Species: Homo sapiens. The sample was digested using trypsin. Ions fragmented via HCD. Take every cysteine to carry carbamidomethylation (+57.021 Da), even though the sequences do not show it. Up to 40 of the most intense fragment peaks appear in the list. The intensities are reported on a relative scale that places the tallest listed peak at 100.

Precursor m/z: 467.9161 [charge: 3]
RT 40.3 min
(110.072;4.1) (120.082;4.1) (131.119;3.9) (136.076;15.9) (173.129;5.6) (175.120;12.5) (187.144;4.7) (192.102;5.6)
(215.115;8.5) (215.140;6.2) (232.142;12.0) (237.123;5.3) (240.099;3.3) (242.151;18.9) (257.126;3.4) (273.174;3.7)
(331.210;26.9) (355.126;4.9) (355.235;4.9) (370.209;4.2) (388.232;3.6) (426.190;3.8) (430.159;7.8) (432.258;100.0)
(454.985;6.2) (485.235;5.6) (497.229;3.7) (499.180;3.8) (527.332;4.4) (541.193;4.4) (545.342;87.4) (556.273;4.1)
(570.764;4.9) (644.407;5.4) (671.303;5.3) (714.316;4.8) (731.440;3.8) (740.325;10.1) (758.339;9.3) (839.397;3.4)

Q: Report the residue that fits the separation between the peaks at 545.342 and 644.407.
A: The spacing of 99.065 matches valine (V), whose residue mass is 99.068.

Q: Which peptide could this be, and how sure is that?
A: IQQDADSVITVGR, secure

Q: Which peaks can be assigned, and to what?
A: y1 (175.120) | y2 (232.142) | y3 (331.210) | y4 (432.258) | y5 (545.342) | y5++ (273.174) | y6 (644.407) | y7 (731.440) | b2 (242.151) | b3 (370.209) | b4 (485.235) | b5 (556.273) | b6 (671.303) | b7 (758.339) | y2-NH3 (215.115) | y5-H2O (527.332) | b7-H2O (740.325) | b8-H2O (839.397) | internal-IT-CO (187.144) | internal-IT (215.140) | internal-QQ (257.126) | internal-QDAD (430.159)

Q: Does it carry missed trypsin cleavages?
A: None were missed.

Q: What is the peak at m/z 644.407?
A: m/z 644.407: y6, the last 6 residues (VITVGR), charge 1+.

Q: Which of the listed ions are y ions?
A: y1, y2, y3, y4, y5, y6 and y7.